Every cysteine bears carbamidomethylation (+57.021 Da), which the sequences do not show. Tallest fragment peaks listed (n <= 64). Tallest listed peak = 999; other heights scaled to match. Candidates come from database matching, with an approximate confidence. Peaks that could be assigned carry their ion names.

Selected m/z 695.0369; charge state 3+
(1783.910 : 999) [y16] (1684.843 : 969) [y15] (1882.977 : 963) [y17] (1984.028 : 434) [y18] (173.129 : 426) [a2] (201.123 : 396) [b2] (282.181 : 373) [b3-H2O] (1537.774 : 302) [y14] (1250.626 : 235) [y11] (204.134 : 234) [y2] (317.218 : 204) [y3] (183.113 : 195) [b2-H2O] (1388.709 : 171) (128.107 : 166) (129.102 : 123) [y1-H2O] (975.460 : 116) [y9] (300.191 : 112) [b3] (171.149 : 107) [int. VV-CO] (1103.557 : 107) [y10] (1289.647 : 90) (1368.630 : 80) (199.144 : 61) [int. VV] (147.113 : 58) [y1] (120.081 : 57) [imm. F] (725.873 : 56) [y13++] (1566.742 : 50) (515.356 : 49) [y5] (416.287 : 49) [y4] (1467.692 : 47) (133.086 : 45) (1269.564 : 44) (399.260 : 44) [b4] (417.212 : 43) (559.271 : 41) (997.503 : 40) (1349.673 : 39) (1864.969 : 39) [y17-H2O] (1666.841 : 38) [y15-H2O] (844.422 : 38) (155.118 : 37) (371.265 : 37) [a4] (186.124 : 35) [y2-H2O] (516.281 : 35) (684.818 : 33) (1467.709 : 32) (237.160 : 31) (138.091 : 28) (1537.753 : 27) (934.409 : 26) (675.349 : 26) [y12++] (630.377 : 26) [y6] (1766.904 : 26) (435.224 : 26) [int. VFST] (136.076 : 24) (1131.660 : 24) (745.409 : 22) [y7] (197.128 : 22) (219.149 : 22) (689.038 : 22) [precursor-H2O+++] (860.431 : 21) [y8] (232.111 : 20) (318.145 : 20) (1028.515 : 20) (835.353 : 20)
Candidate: VTVVFSTVFKDDDDVVIGK (0.99)
Modified residues: none; Molecular formula: C95H151N21O31; Precursor error: +0.2 ppm; Intensity explained: 84%; Bonds covered: 18 of 18; Protein's organism: Homo sapiens; Neutral mass: 2082.089 Da

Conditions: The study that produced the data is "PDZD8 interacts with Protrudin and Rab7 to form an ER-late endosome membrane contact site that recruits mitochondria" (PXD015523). Biological source: Homo sapiens. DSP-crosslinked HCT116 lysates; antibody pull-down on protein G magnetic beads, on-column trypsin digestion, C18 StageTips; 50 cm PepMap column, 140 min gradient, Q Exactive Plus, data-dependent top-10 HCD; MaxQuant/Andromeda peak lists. Experimental condition: strain: HCT116; material: cells; treatment: DSP crosslinking; extract: immunoprecipitation, on-bead tryptic digest. Digestion: trypsin. Data were collected on Q Exactive Plus. Processing: isotope clusters collapsed and converted to charge 1; other peaks left as measured.